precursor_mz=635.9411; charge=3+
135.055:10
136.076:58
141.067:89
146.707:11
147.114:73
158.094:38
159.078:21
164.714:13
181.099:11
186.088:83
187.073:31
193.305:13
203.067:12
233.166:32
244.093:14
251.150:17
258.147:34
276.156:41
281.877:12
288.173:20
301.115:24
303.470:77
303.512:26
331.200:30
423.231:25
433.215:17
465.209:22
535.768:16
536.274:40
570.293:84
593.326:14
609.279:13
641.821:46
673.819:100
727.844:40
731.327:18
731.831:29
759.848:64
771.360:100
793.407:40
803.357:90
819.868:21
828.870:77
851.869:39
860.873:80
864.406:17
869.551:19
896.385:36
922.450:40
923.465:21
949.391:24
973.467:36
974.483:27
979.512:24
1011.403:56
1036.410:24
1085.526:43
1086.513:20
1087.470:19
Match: GGADSGDFRNPM(ox)DFFEK
Match probability: 99%
Mods: oxidation on M12 | Elemental formula: C82H116N22O29S | Precursor mass error: +0.8 ppm | Observed mass: 1904.801 Da
Fragment ions:
mz,ion
147.11,y1
158.09,a3
186.09,b3
244.09,internal GAD
258.15,y2-H2O
276.16,y2
301.12,b4
423.23,y3
465.21,y7 2+
570.29,y4
641.82,y10-CH4SO 2+
673.82,y10 2+
727.84,y12-CH4SO 2+
731.33,y11 2+
731.83,y11 2+ isotope
759.85,y12 2+
771.36,y13-CH4SO 2+
803.36,y13 2+
828.87,y14-CH4SO 2+
851.87,y14-H2O 2+
860.87,y14 2+
896.39,y15 2+

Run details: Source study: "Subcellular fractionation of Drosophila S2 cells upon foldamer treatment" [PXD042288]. Source species: Drosophila melanogaster. Sample details: material: cultured cells; medium: Schneider's Drosophila medium; time: 48 h. Protein cleavage by trypsin. Precursors were fragmented using HCD; instrument: Q Exactive HF.